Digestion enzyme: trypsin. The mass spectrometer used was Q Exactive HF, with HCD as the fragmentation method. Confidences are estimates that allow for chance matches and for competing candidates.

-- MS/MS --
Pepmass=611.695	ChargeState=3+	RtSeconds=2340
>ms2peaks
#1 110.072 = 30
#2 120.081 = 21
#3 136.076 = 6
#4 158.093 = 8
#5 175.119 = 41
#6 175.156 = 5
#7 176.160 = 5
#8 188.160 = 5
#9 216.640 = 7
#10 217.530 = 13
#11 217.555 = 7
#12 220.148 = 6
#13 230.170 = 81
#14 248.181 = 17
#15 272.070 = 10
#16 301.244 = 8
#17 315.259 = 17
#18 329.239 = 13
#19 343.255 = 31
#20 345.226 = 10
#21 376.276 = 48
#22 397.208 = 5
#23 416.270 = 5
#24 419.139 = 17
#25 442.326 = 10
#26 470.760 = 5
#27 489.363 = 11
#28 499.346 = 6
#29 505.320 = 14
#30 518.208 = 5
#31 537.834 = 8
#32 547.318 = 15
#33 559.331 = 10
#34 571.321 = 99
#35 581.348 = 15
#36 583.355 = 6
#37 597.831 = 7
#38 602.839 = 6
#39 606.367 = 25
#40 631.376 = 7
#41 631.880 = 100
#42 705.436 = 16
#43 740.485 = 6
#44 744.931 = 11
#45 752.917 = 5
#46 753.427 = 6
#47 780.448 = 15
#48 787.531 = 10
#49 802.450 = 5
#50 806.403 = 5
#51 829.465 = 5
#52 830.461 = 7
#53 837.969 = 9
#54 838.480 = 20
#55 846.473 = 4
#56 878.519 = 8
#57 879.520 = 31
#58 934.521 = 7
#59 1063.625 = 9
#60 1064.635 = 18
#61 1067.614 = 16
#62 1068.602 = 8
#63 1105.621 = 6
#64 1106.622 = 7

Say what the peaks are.
y1 +R at 175.119, y3 +AV at 345.226, y5 +PE at 571.321, y11(2+) at 752.917, b1 +[+229.1629]-V at 329.239, b2 +S at 416.270, b7(2+) at 631.880, b9(2+) +PE at 744.931, b10(2+) +A at 780.448, y1-NH3 at 158.093, a1 at 301.244, int(PEAV) at 397.208, imm(F) at 120.081, cleaved tag at 230.170

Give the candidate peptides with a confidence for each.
{"[+229.1629]-VSLNFK[+229.1629]DPEAVR": "99%"}

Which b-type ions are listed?
b1, b2, b7, b9 and b10.

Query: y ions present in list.
y1, y3, y5 and y11.

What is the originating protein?
U6 small nuclear RNA (adenine-(43)-N(6))-methyltransferase (Mettl16, D3Z9M1), residues 42 to 53.